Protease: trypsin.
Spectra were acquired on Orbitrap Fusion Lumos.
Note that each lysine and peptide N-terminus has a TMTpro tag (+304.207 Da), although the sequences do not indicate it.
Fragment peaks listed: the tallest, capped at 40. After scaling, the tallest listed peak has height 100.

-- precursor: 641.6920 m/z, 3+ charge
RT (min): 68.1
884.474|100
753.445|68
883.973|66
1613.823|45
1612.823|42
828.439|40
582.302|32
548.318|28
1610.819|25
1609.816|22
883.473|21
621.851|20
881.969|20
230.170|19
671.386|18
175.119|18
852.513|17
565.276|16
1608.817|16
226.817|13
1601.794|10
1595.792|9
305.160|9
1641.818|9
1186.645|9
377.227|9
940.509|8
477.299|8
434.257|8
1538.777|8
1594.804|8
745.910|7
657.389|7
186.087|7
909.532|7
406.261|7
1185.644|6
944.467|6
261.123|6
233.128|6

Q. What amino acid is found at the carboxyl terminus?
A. Arginine, R.

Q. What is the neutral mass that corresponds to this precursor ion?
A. From (m/z − 1.00728) × 3 we get 1922.054 Da.

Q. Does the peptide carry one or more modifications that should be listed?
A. No, nothing to report.

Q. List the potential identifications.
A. ENKDFVPYFR (confidence 0.99)

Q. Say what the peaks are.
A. 175.119 = y1; 305.160 = y2-NH3; 406.261 = a1; 434.257 = b1; 548.318 = b4^2; 565.276 = y4-NH3; 582.302 = y4; 621.851 = b5^2; 671.386 = b6^2; 828.439 = y6